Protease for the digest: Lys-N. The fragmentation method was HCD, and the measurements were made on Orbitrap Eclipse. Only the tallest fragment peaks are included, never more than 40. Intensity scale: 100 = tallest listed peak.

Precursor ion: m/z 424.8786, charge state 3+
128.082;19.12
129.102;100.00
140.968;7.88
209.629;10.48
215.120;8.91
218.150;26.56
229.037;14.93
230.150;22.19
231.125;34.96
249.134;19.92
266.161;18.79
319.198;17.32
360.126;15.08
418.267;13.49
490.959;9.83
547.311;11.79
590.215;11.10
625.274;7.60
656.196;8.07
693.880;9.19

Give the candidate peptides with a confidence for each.
KHPM[+15.9949]DTEVTKA [near certain]

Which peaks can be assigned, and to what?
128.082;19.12 [unassigned]
129.102;100.00 [unassigned]
140.968;7.88 [unassigned]
209.629;10.48 [unassigned]
215.120;8.91 [unassigned]
218.150;26.56 [y2+]
229.037;14.93 [unassigned]
230.150;22.19 [unassigned]
231.125;34.96 [unassigned]
249.134;19.92 [b2-NH3+]
266.161;18.79 [b2+]
319.198;17.32 [y3+]
360.126;15.08 [unassigned]
418.267;13.49 [y4+]
490.959;9.83 [unassigned]
547.311;11.79 [y5+]
590.215;11.10 [PM[+15.9949]DTE internal]
625.274;7.60 [b5+]
656.196;8.07 [unassigned]
693.880;9.19 [unassigned]

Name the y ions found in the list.
y2, y3, y4 and y5.

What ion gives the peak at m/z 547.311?
The m/z 547.311 peak is y5+, meaning the last 5 residues (EVTKA), charge 1+.

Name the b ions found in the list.
b2 and b5.